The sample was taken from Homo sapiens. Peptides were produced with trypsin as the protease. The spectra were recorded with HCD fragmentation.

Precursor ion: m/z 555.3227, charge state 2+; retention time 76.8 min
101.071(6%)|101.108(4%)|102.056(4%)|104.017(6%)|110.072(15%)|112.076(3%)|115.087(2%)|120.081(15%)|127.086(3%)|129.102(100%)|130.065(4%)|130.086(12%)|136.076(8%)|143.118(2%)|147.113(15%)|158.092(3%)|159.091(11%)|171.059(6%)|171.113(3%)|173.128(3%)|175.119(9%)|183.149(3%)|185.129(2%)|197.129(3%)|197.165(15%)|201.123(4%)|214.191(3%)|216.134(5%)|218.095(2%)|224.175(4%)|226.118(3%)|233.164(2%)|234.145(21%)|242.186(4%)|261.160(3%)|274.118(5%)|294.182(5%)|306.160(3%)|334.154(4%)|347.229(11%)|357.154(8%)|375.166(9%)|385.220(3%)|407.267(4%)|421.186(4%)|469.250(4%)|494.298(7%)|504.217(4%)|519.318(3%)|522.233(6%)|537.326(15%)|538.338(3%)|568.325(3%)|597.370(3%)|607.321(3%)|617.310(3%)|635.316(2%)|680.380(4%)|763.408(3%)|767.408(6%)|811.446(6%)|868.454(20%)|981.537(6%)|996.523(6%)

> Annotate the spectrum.
- 147.113: y(1)
- 234.145: y(2)
- 347.229: y(3)
- 494.298: y(4)
- 680.380: y(5)
- 767.408: y(6)
- 868.454: y(7)
- 981.537: y(8)
- 242.186: b(2)
- 763.408: b(6)
- 129.102: y(1)-H2O
- 130.086: y(1)-NH3
- 216.134: y(2)-H2O
- 224.175: b(2)-H2O
- 101.108: a(1)
- 214.191: a(2)
- 357.154: internal TSW-H2O
- 375.166: internal TSW
- 421.186: internal SWF
- 522.233: internal TSWF
- 120.081: immonium F
- 159.091: immonium W

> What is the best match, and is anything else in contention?
KITSWFLSK
Posterior probability: 0.99

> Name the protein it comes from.
Phosphatidylinositol 3,4,5-trisphosphate 5-phosphatase 1 (INPP5D, Q92835), residues 421 to 429.